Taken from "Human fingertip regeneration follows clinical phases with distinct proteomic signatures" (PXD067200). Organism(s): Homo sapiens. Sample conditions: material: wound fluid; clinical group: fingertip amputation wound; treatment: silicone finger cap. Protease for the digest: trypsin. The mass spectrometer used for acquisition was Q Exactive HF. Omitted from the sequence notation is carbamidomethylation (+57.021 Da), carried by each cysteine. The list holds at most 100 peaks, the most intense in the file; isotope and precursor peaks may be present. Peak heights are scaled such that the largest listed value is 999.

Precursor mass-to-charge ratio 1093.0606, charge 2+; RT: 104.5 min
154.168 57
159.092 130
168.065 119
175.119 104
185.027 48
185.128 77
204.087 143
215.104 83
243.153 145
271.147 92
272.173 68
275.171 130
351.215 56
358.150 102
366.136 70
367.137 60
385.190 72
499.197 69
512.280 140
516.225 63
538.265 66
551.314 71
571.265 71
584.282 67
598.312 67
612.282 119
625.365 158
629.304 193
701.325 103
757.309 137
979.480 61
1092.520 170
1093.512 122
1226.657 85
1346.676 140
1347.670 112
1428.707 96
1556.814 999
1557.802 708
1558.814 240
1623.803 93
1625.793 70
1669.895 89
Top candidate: SAGWNIPIGLLYCDLPE(+14.02)PR
Reliability: 0.40
Other contenders: another sequence or form (confidence 0.60)
Precursor neutral mass: 2184.107 Da
Peak annotations:
m/z 159.092: imm. W
m/z 175.119: y1
m/z 272.173: y2
m/z 358.150: internal GWN
m/z 499.197: b5-NH3
m/z 512.280: y4
m/z 516.225: b5
m/z 612.282: b6-NH3
m/z 625.365: y5
m/z 629.304: b6
m/z 1346.676: y11
m/z 1347.670: y11 isotope
m/z 1428.707: b13-NH3
m/z 1556.814: y13
m/z 1669.895: y14